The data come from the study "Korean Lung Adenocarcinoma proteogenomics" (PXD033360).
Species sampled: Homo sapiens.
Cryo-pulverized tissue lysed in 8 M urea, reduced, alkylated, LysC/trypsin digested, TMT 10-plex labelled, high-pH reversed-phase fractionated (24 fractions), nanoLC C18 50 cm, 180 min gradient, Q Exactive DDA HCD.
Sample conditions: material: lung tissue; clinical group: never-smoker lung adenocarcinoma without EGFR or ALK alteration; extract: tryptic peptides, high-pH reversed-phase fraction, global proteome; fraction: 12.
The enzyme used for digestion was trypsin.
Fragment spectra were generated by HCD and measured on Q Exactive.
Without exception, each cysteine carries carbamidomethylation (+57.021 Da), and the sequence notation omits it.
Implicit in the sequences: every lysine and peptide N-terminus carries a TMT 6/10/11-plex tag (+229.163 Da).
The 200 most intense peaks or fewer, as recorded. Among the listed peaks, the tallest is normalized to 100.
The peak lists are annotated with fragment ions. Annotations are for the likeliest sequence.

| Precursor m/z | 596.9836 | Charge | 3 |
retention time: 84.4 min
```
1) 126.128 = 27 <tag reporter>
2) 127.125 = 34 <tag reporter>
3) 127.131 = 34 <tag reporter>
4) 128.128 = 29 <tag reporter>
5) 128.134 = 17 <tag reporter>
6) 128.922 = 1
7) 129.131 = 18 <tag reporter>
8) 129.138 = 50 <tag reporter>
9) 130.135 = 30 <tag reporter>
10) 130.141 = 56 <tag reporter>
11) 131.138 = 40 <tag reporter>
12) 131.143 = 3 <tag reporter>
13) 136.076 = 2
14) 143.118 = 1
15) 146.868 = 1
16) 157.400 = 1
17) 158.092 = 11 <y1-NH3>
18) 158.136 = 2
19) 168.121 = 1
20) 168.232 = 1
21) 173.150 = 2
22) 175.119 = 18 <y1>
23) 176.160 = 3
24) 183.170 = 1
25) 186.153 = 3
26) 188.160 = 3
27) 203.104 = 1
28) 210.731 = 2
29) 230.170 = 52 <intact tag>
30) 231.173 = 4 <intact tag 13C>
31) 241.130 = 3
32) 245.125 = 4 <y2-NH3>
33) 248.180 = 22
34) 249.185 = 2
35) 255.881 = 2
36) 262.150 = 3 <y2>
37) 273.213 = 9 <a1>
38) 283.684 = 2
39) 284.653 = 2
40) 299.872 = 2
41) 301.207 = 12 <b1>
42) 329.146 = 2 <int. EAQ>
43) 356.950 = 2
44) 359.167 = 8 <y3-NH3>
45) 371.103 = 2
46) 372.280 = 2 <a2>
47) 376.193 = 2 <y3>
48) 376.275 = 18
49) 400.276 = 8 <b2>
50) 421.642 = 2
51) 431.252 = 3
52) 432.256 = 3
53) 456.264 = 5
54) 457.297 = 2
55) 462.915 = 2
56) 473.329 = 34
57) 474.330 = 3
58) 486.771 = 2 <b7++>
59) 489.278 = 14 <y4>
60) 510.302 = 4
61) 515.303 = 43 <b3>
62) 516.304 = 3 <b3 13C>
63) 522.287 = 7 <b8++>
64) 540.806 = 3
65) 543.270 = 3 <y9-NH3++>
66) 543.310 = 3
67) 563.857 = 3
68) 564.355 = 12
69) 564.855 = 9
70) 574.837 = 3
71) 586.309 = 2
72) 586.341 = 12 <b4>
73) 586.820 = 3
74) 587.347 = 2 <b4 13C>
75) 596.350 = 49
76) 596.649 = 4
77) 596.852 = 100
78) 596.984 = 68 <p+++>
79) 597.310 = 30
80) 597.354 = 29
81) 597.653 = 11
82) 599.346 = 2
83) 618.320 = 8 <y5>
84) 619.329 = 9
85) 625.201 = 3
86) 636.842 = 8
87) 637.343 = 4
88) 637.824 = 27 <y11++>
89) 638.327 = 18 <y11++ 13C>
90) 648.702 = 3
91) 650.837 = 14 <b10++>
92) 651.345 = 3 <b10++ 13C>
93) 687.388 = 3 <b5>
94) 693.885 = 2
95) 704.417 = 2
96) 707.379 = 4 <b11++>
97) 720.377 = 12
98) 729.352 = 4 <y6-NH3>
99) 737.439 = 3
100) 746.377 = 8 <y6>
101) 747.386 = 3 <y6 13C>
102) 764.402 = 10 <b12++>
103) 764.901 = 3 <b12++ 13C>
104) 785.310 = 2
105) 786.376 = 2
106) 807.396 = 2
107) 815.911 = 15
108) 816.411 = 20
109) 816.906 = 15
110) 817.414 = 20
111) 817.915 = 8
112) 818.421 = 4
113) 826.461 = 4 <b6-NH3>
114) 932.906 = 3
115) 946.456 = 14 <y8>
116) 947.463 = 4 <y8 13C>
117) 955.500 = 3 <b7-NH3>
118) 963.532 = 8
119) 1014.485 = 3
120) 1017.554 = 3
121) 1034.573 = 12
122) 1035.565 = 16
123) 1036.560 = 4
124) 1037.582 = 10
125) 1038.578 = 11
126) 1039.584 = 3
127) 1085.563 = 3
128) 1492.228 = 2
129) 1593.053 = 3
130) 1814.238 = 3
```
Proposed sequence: AVDATREAQELNSR (prob. 0.99)
Mods: only the fixed ones; Theoretical neutral mass: 1787.9329 Da; Bond coverage: 13 of 13; Protein match: Laminin subunit alpha-5 (LAMA5, O15230); Position in protein: 2391-2404; Taxon: Homo sapiens; Observed mass: 1787.929 Da; Order taken from the database: none